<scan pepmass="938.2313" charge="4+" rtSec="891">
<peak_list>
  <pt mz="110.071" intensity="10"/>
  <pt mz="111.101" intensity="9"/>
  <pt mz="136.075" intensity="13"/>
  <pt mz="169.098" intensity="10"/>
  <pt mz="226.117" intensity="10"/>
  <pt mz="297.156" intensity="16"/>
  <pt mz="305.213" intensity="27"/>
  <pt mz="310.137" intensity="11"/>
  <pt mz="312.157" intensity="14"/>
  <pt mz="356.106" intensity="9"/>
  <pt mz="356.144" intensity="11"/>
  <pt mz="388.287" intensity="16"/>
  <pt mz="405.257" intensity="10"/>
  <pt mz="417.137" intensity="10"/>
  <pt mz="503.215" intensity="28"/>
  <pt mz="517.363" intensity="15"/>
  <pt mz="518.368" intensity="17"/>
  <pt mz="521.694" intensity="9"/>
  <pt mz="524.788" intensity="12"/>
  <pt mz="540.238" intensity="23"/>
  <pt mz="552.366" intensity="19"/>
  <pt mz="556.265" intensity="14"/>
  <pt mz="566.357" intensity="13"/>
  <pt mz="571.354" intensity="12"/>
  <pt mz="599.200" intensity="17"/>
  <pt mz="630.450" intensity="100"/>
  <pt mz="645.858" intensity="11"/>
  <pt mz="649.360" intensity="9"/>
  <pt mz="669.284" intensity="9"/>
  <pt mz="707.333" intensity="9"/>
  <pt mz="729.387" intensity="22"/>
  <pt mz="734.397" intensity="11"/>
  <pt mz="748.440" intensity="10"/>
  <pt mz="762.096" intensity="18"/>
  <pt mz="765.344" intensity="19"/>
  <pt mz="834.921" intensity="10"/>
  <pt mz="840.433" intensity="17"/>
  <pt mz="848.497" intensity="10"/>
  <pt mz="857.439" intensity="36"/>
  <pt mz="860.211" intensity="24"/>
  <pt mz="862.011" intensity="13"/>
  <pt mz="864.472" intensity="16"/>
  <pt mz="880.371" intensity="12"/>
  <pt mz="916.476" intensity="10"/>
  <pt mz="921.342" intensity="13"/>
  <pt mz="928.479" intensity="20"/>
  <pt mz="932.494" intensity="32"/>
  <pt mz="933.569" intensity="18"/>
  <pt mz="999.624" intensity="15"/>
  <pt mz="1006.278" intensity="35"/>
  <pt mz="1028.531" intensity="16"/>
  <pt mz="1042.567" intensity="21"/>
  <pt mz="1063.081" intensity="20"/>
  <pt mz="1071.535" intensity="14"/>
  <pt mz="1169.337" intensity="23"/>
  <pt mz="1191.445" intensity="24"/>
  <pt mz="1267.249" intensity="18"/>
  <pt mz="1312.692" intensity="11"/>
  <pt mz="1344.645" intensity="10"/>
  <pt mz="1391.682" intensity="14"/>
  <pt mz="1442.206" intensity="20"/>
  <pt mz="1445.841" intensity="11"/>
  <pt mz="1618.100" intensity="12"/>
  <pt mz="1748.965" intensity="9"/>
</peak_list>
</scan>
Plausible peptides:
1. [TMTpro]-VLLPAQDQEDPEEFYVLSETTLAQPQSLER (confidence 0.60)
Neutral mass: 3748.896 Da
Labelled peaks: immonium Y = 136.075, int. PAQ = 297.156, whole tag = 305.213, int. PEE = 356.144, b2 = 517.363, int. PAQDQ = 540.238, b3 = 630.450, int. PAQDQE = 669.284, y6 = 729.387, int. PEEFYV = 765.344, y7-NH3 = 840.433, y7 = 857.439, y8 = 928.479

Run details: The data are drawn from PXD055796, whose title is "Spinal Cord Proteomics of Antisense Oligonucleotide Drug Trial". The sample was sourced from Homo sapiens. The digest was prepared with trypsin. Fragment spectra were generated by HCD and measured on Orbitrap Astral.